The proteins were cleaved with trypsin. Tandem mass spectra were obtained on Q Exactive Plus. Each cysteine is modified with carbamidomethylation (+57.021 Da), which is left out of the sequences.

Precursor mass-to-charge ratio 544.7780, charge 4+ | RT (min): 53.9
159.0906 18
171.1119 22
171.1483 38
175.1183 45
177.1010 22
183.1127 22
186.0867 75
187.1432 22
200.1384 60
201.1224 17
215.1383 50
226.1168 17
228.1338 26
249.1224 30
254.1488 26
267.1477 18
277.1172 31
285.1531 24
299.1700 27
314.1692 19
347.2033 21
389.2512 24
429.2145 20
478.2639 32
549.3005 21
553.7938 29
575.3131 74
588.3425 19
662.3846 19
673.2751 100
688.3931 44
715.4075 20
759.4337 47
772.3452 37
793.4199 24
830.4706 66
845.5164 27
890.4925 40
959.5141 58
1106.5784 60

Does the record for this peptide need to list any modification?
The answer is no.

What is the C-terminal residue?
That is lysine (K).

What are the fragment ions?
{"y_3": 389.2512, "y_5": 575.3131, "y_6": 688.3931, "y_7": 759.4337, "y_8": 830.4706, "y_9": 959.5141, "y_10": 1106.5784, "y_10++": 553.7938, "b_6": 673.2751, "b_7": 772.3452, "VA internal": 171.1119, "AN internal": 186.0867, "NI-CO internal": 200.1384, "NI internal": 228.1338, "FE-CO internal": 249.1224, "FE internal": 277.1172, "VAN internal": 285.1531, "ANI internal": 299.1700}

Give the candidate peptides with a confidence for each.
  KEGNDEVANIFEAALGENKK - 0.99

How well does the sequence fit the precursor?
The calculated value is m/z 544.7775, and the resulting error is +1.0 ppm.

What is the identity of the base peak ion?
m/z 673.2751 = b_6; the first 6 residues (KEGNDE), charge 1+.

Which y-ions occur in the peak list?
y3, y5, y6, y7, y8, y9 and y10.

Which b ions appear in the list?
b6 and b7.